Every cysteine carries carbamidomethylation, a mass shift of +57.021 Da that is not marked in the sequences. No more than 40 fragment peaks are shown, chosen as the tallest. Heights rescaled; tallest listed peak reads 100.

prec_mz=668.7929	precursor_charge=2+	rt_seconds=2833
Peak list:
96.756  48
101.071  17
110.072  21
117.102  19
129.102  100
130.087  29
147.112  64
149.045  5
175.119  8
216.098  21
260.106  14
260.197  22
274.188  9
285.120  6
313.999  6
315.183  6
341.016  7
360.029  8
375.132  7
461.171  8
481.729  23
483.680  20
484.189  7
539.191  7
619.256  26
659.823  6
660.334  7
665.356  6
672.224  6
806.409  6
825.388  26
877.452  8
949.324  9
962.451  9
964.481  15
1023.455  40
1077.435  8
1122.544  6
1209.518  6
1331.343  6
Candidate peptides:
1. VCDHCYNQLK: 99%
Precursor mass error: +0.9 ppm
Explained intensity: 58%
Backbone bonds with an ion: 8 of 9
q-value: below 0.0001
Annotated peaks:
| m/z | ion |
|---|---|
| 147.11 | y1 |
| 260.20 | y2 |
| 665.36 | y5 |
| 825.39 | y6 |
| 962.45 | y7 |
| 481.73 | y7 2+ |
| 619.26 | y9 2+ |
| 260.11 | b2 |
| 375.13 | b3 |
| 672.22 | b5 |
| 949.32 | b7 |
| 539.19 | b8 2+ |
| 129.10 | y1-H2O |
| 130.09 | y1-NH3 |
| 101.07 | imm(Q) |
| 110.07 | imm(H) |
Probable second peptide in the scan: TNSASAGFQQQAK/2 at m/z 669.33, with b2 216.10, y7 806.41, y8 877.45, y9 964.48, y11 1122.54

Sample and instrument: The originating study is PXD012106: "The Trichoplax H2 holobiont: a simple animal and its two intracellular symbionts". Organism: Trichoplax sp. H2. Recorded for this sample: material: whole animals. The protein sample was treated with trypsin for digestion. Precursors were fragmented using HCD; instrument: Q Exactive.